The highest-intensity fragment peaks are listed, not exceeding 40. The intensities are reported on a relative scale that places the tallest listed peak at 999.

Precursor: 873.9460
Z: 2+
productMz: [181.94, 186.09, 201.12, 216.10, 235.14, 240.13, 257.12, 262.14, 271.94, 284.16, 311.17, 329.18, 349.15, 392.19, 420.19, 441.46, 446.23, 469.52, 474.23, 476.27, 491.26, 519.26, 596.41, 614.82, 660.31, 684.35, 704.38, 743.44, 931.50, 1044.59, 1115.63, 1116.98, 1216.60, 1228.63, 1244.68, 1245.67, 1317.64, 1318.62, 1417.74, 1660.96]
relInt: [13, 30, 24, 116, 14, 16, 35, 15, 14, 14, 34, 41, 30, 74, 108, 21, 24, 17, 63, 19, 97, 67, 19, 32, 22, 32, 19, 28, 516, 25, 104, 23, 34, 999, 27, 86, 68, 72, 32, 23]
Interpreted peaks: {"743.44": "y6", "1228.63": "y11", "614.82": "y11 2+", "186.09": "b3 +AGG", "257.12": "b4 +A", "420.19": "b5 +Y", "519.26": "b6 +V", "392.19": "a5", "491.26": "a6", "349.15": "internal-GGAY"}
Putative peptide: AGGAYVPAMADENIIVR
Chance of being right: 60%
Measured neutral mass: 1745.877 Da

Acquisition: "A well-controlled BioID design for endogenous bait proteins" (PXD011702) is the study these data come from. In terms of species, the sample is from Homo sapiens. The sample: strain: HCT116; material: cells; treatment: doxorubicin and biotin; dose: doxorubicin 1 µM; biotin 50 µM; time: 24 h; medium: McCoy's 5A with dialyzed FBS; extract: streptavidin enrichment of biotinylated proteins. The enzyme used for digestion was trypsin. Instrument used: Q Exactive. These are deconvoluted peaks, so an ion of higher charge, the precursor included, can appear at its 1+ m/z.